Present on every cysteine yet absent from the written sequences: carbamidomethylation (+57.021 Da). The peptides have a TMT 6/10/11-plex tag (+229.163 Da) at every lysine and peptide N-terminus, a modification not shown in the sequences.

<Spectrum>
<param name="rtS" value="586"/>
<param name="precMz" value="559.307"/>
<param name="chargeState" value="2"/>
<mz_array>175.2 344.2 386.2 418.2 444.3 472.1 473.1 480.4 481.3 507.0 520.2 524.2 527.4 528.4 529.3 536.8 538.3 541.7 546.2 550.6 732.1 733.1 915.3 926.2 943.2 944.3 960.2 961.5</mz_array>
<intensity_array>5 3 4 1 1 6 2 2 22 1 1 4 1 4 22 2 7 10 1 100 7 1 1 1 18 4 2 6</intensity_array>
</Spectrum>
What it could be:
1. RWQGGER (prob. 0.90)
Formula: C45[13C]4H77N16[15N]O13; Share of listed intensity explained: 68%; Backbone bonds with an ion: 2 of 6; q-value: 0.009; Taxon: Mus musculus; Measured neutral mass: 1116.599 Da
Peak identities:
y1 175.2
y3-NH3 344.2
b1 386.2
y5-NH3 529.3
parent-H2O(2+) 550.6
y6 732.1
y6 iso1 733.1
b6 943.2
b6 iso1 944.3

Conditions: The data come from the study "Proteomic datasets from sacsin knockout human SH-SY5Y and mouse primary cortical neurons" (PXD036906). The sample derives from Mus musculus. Protein digestion was performed with trypsin. For these spectra the fragmentation method was CID. Fragment m/z values are accurate only to about 0.5.